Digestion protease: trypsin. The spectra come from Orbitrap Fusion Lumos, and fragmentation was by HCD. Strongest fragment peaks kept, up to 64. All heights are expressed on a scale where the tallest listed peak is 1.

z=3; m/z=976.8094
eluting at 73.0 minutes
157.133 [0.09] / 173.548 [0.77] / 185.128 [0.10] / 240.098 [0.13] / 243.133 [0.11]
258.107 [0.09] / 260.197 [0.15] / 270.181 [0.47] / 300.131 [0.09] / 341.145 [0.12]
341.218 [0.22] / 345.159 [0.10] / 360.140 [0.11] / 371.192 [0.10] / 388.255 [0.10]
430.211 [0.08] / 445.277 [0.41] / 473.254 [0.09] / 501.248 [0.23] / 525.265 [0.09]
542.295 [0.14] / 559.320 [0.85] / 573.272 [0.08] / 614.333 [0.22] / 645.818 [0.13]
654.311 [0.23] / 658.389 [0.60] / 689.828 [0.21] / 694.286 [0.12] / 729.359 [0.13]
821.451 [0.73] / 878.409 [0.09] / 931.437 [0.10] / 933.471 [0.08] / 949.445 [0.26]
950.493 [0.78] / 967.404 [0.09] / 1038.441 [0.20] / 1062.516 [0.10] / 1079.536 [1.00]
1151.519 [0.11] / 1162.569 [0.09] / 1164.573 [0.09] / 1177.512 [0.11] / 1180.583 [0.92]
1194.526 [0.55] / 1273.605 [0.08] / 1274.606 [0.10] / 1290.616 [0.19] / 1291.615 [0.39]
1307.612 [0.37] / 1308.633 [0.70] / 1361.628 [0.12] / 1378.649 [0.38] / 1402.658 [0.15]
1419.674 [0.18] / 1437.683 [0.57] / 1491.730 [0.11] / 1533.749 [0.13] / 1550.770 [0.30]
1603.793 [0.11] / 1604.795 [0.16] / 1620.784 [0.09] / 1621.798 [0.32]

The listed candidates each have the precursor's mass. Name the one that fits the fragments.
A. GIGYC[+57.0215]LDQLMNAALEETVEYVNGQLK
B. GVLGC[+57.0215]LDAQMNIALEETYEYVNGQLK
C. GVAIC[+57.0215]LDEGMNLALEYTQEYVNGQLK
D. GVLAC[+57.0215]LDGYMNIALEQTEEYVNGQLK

D: GVLAC[+57.0215]LDGYMNIALEQTEEYVNGQLK. The b and y ions that match come to 8 for A, 8 for B, 12 for C and 24 for D.

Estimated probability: 0.99
Interpreted peaks: {"y9": 1079.54, "y10": 1180.58, "y5": 559.32, "y8": 950.49, "y7": 821.45, "y11": 1308.63, "y6": 658.39, "y12": 1437.68, "b11": 1194.53, "b3": 270.18, "y4": 445.28, "y11-17": 1291.62, "b13": 1378.65, "b12": 1307.61, "y14": 1621.80, "y13": 1550.77, "b9": 949.45, "b5": 501.25, "b6": 614.33, "b4": 341.22, "y12-18": 1419.67, "y14-18 13C": 1604.80, "y2": 260.20, "y5-17": 542.30, "int EQ-18": 240.10, "b7": 729.36, "y11-18^2": 645.82, "y13-17": 1533.75, "b13-17": 1361.63, "b14": 1491.73, "int TEE": 360.14, "int LE": 243.13, "y14-18": 1603.79, "y3": 388.26, "y9-17": 1062.52, "b9-18": 931.44, "int LA": 185.13, "int LEQ": 371.19, "int LAC[+57.0215]": 345.16, "int EQ": 258.11, "b15": 1620.78, "y10-18": 1162.57, "int NGQ": 300.13, "int LA-28": 157.13, "a5": 473.25, "y8-17": 933.47, "int MNIA": 430.21}